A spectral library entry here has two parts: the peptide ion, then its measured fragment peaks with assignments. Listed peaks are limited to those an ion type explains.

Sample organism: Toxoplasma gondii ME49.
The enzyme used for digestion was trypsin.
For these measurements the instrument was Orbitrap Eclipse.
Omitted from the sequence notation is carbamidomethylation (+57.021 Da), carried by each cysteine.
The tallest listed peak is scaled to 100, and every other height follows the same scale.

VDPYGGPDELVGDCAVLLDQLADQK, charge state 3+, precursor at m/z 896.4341
129.102 8 <y_1-H2O>, 133.043 12 <Imm-C(cam)>, 136.076 13 <Imm-Y>, 147.112 11 <y_1>, 171.112 10 <AV internal>, 213.088 9 <DP internal>, 213.161 11 <LV internal>, 215.103 10 <b_2>, 244.092 15 <DQ internal>, 257.162 13 <y_2-H2O>
258.145 25 <y_2-NH3>, 270.180 9 <LVG internal>, 275.171 26 <y_2>, 331.144 8 <CAV internal>, 333.087 11 <GDC internal>, 357.176 23 <LDQ internal>, 390.198 46 <y_3>, 428.216 10 <DQLA internal>, 461.237 35 <y_4>, 470.260 12 <LLDQ internal>
475.218 16 <b_4>, 532.242 25 <b_5>, 574.325 23 <y_5>, 587.245 11 <PYGGPD internal>, 589.262 16 <b_6>, 685.351 13 <y_6-NH3>, 702.377 23 <y_6>, 817.408 85 <y_7>, 930.488 100 <y_8>, 1043.558 85 <y_9>
Confidence: 0.99

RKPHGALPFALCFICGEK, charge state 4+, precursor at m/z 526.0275
120.080 34 <Imm-F>, 129.102 35 <y_1-H2O>, 130.086 22 <y_1-NH3>, 133.042 8 <Imm-C(cam)>, 147.113 49 <y_1>, 333.177 14 <y_3>, 380.733 62 <b_7^2>, 493.208 35 <y_4>, 502.794 50 <b_9^2>, 538.314 100 <b_10^2>
594.856 12 <b_11^2>, 606.292 35 <y_5>, 674.864 11 <b_12^2>, 753.361 48 <y_6>, 760.457 13 <b_7>, 913.393 55 <y_7>
Confidence: 0.99

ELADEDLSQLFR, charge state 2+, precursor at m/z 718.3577
101.071 4 <Imm-Q>, 102.054 4 <a_1>, 120.080 13 <Imm-F>, 175.119 18 <y_1>, 187.071 12 <AD internal>, 201.123 4 <LS internal>, 215.139 68 <a_2>, 225.123 11 <b_2-H2O>, 243.134 29 <b_2>, 245.078 13 <DE internal>
296.160 11 <b_3-H2O>, 316.115 5 <ADE internal>, 322.188 17 <y_2>, 360.104 10 <DED internal>, 411.187 13 <b_4-H2O>, 431.141 9 <ADED internal>, 435.272 12 <y_3>, 546.299 6 <y_4-NH3>, 563.332 19 <y_4>, 650.364 69 <y_5>
655.257 6 <b_6-H2O>, 763.447 49 <y_6>, 878.476 70 <y_7>, 989.504 10 <y_8-H2O>, 1007.517 49 <y_8>, 1122.543 71 <y_9>, 1193.581 100 <y_10>
Confidence: 0.99

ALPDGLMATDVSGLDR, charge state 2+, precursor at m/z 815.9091
157.133 45 <a_2>, 175.118 31 <y_1>, 185.128 29 <b_2>, 270.108 49 <PDG internal>, 383.193 55 <LPDG internal>, 454.228 11 <b_5>, 460.249 11 <y_4>, 514.232 16 <PDGLM internal>, 539.321 13 <a_6>, 547.281 20 <y_5>
567.315 10 <b_6>, 585.266 12 <PDGLMA internal>, 646.353 34 <y_6>, 723.850 18 <y_14^2>, 761.379 28 <y_7>, 862.428 69 <y_8>, 933.462 98 <y_9>, 1046.492 11 <y_10-H2O>, 1047.491 12 <y_10-NH3>, 1064.504 100 <y_10>
1217.580 12 <y_12-NH3>, 1234.606 22 <y_12>, 1349.637 14 <y_13>
Confidence: 0.99

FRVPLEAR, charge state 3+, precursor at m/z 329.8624
84.044 20 <Imm-E-H2O>, 86.096 100 <Imm-L/I>, 102.055 17 <Imm-E>, 112.086 11 <Imm-R-NH3>, 120.081 75 <Imm-F>, 158.092 40 <y_1-NH3>, 159.093 4 <y_1-NH3 iso1>, 173.092 17 <EA-CO internal>, 175.119 80 <y_1>, 183.075 4 <EA-H2O internal>
201.087 5 <EA internal>, 229.130 12 <y_2-NH3>, 246.156 44 <y_2>, 287.151 69 <b_2-NH3>, 304.177 89 <b_2>, 357.188 19 <y_3-H2O>, 375.198 46 <y_3>, 375.251 38 <a_3>, 403.245 79 <b_3>, 488.283 11 <y_4>
Confidence: 0.99

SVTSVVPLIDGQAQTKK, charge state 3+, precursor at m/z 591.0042
129.101 15 <y_1-H2O>, 130.085 5 <y_1-NH3>, 147.112 9 <y_1>, 159.112 85 <a_2>, 171.076 5 <TS-H2O internal>, 173.128 10 <VT-CO internal>, 183.112 5 <VT-H2O internal>, 183.149 9 <PL-CO internal>, 187.107 29 <b_2>, 189.086 9 <TS internal>
199.180 20 <LI-CO internal>, 201.122 18 <VT internal>, 211.143 14 <PL internal>, 227.175 10 <LI internal>, 229.118 5 <ID internal>, 270.145 39 <b_3-H2O>, 286.176 4 <SVV internal>, 288.155 27 <b_3>, 357.175 4 <b_4-H2O>, 359.228 5 <y_3-NH3>
380.726 4 <y_7^2>, 387.225 5 <VTSV internal>, 439.254 9 <PLID internal>, 599.843 81 <y_11^2>, 649.377 22 <y_12^2>, 760.434 25 <y_7>, 792.962 8 <y_15^2>, 875.458 27 <y_8>, 988.540 25 <y_9>, 1101.619 11 <y_10>
1180.660 5 <y_11-H2O>, 1181.644 4 <y_11-NH3>, 1198.678 100 <y_11>, 1297.740 5 <y_12>
Confidence: 0.99